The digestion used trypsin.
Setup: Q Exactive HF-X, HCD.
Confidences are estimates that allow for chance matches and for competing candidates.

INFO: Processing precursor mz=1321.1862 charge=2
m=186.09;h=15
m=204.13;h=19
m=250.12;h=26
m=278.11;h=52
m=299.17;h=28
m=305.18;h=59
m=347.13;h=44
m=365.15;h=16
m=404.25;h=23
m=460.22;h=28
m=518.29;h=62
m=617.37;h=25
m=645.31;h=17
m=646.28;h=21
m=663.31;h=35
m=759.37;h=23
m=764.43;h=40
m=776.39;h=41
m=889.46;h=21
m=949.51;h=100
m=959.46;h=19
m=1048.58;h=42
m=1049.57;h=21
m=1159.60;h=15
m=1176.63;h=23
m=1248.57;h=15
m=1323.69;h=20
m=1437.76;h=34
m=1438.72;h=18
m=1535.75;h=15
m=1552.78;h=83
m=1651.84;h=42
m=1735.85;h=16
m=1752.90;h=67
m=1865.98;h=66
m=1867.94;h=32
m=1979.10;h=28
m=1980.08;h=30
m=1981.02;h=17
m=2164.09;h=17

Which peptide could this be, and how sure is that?
* NYSLGQILTVDNFQVGQFVNVTGK | 0.99

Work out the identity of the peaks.
949.51 [y9], 1552.78 [y14], 1752.90 [y16], 1865.98 [y17], 518.29 [y5], 305.18 [y3], 278.11 [b2], 347.13 [b3-H2O], 1048.58 [y10], 1651.84 [y15], 776.39 [b7], 764.43 [y7], 663.31 [b6], 1437.76 [y13], 299.17 [int(LGQ)], 460.22 [b4-H2O], 250.12 [a2], 617.37 [y6], 1176.63 [y11], 404.25 [y4], 759.37 [b7-NH3], 646.28 [b6-NH3], 1323.69 [y12], 204.13 [y2], 645.31 [b6-H2O], 365.15 [b3], 1735.85 [y16-NH3], 1535.75 [y14-NH3], 1159.60 [y11-NH3], 186.09 [int(GQ)]

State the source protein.
Large ribosomal subunit protein uL3c (rpl3, D1J752), residues 90 to 113.

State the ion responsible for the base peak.
m/z 949.51 is assigned as y9, that is, the last 9 residues (GQFVNVTGK), charge 1+.

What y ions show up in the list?
y2, y3, y4, y5, y6, y7, y9, y10, y11, y12, y13, y14, y15, y16 and y17.

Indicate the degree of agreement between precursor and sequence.
Computed m/z 1321.1847, giving +1.2 ppm error.